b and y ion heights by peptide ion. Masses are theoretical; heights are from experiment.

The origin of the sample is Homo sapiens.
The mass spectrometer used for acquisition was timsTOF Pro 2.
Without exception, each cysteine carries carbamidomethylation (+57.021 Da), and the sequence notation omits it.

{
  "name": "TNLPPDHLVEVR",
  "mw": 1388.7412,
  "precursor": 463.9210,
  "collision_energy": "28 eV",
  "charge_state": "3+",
  "ions": {"482.764": [39, "y8++"],"531.291": [100, "y9++"],"615.382": [52, "y5"],"752.441": [39, "y6"],"888.457": [45, "b8"],"1061.574": [52, "y9"]}
}

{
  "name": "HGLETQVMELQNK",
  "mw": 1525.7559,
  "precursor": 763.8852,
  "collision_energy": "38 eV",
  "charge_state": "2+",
  "ions": {"261.156": [39, "y2"],"389.214": [26, "y3"],"437.214": [95, "b4"],"502.298": [62, "y4"],"538.262": [82, "b5"],"631.341": [34, "y5"],"666.321": [54, "b6"],"762.381": [35, "y6"],"765.389": [100, "b7"],"896.429": [35, "b8"],"1025.472": [47, "b9"],"1138.556": [49, "b10"]}
}

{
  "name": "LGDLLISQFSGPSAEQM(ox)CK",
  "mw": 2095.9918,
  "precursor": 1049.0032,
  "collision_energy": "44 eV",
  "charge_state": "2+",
  "ions": {"399.224": [54, "b4"],"454.179": [93, "y3"],"512.308": [100, "b5"],"625.392": [57, "b6"],"711.280": [49, "y5"],"712.424": [84, "b7"],"782.317": [90, "y6"],"966.402": [52, "y8"],"987.551": [6, "b9"],"1023.423": [33, "y9"],"1110.455": [58, "y10"],"1228.657": [57, "b12"],"1472.615": [48, "y13"],"1585.698": [6, "y14"]}
}

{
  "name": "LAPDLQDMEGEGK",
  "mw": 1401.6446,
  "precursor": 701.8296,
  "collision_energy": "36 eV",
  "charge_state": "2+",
  "ions": {"390.198": [52, "y4"],"638.351": [86, "b6"],"650.281": [33, "y6"],"765.308": [61, "y7"],"884.418": [87, "b8"],"893.367": [80, "y8"],"1006.451": [60, "y9"],"1121.478": [76, "y10"],"1218.531": [100, "y11"]}
}

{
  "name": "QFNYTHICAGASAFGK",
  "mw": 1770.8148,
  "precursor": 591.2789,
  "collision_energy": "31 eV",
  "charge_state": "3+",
  "ions": {"351.203": [33, "y3"],"422.240": [28, "y4"],"509.272": [37, "y5"],"532.735": [35, "b8++"],"553.241": [27, "b4"],"559.774": [56, "y11++"],"568.253": [21, "b9++"],"580.309": [45, "y6"],"610.298": [44, "y12++"],"637.330": [29, "y7"],"691.830": [37, "y13++"],"708.367": [38, "y8"],"748.851": [74, "y14++"],"822.385": [100, "y15++"],"868.398": [55, "y9"],"981.482": [14, "y10"],"1118.541": [14, "y11"]}
}

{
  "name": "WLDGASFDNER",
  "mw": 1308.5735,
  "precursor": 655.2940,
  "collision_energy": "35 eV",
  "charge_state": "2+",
  "ions": {"300.171": [66, "b2"],"415.198": [35, "b3"],"418.204": [76, "y3"],"472.219": [39, "b4"],"533.231": [47, "y4"],"543.256": [41, "b5"],"630.288": [20, "b6"],"680.300": [38, "y5"],"767.332": [100, "y6"],"838.369": [44, "y7"],"895.390": [47, "y8"],"1010.417": [47, "y9"],"1123.501": [49, "y10"]}
}